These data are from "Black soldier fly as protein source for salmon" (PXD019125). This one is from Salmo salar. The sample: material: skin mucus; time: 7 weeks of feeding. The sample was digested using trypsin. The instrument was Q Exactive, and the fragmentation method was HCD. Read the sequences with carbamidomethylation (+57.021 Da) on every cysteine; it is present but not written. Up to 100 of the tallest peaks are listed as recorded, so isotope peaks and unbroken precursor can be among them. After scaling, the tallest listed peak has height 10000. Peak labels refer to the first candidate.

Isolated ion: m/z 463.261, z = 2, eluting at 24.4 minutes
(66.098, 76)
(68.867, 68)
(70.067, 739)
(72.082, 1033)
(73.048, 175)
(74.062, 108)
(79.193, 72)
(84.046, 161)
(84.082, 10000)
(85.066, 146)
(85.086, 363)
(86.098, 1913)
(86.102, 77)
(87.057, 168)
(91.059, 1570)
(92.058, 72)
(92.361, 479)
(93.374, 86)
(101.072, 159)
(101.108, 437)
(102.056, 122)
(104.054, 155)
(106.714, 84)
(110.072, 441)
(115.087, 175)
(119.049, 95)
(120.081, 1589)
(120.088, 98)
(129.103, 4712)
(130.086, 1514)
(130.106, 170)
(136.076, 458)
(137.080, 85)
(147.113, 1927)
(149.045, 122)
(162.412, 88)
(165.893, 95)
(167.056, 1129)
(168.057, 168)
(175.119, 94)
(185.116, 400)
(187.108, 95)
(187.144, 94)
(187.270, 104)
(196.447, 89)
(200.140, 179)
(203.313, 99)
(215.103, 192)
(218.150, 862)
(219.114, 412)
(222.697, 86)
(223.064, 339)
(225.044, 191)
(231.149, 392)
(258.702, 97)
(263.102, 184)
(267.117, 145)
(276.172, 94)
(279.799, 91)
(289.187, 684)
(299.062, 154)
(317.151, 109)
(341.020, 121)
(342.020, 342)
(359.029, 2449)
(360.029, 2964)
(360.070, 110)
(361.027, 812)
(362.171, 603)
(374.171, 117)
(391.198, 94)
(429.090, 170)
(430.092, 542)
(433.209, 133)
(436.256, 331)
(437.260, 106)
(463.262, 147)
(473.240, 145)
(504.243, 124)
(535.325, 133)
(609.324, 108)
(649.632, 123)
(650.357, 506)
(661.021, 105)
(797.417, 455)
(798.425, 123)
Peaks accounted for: 147.113: y1 +K, 218.150: y2 +A, 289.187: y3 +A, 436.256: y4 +F, 535.325: y5 +V, 650.357: y6 +D, 797.417: y7 +F, 276.172: b2 +KF, 391.198: b3 +D, 129.103: y1-H2O, 130.086: y1-NH3, 200.140: y2-H2O, 374.171: b3-NH3, 473.240: b4-NH3, 101.108: a1, 463.262: precursor(2+), 362.171: internal FDV, 433.209: internal DVFA, 72.082: immonium V, 84.082: immonium K-NH3, 120.081: immonium F, 85.086: immonium K-NH3 M+1, 130.106: y1-H2O M+1, 437.260: y4 M+1, 798.425: y7 M+1
Match: KFDVFAAK
Confidence in the match: very high
Mods: none
Calculated monoisotopic mass: 924.5069 Da
Bonds covered: 7 of 7
Order not fixed by the main ion series: none